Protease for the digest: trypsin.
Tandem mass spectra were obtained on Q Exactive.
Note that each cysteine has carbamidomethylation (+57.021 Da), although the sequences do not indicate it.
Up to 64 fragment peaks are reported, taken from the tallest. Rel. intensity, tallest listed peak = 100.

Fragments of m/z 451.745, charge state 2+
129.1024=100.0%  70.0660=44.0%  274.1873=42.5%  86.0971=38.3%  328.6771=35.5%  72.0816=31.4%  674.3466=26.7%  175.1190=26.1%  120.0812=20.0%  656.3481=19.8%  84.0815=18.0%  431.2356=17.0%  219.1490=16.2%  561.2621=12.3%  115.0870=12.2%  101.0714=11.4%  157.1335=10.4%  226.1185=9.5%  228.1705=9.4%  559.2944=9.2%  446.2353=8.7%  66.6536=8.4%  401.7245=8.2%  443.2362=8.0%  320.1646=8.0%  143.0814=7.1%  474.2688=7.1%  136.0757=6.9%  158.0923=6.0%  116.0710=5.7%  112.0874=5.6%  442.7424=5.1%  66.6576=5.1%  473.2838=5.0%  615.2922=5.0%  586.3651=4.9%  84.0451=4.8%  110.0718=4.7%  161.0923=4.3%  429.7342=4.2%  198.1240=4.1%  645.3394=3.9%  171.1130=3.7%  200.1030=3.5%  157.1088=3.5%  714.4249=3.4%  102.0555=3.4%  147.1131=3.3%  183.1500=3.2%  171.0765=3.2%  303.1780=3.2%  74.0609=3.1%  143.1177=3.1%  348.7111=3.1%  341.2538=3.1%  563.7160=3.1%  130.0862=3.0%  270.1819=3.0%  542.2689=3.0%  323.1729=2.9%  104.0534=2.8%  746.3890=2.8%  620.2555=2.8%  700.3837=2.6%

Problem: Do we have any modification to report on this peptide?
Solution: No, there is none to report.

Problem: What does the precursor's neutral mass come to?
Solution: Take the m/z, subtract 1.00728, multiply what remains by 2, and you get 901.475 Da.

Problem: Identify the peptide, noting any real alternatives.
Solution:
1. RTPEMLR	very likely

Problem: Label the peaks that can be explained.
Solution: 175.12 y1; 645.34 y5; 323.17 y5 2+; 746.39 y6; 615.29 b5; 157.11 y1-H2O; 158.09 y1-NH3; 442.74 precursor-H2O 2+; 443.24 precursor-NH3 2+; 70.07 immonium P; 74.06 immonium T; 84.05 immonium E-H2O; 86.10 immonium L/I; 102.06 immonium E; 104.05 immonium M; 112.09 immonium R-NH3

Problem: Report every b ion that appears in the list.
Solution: b5.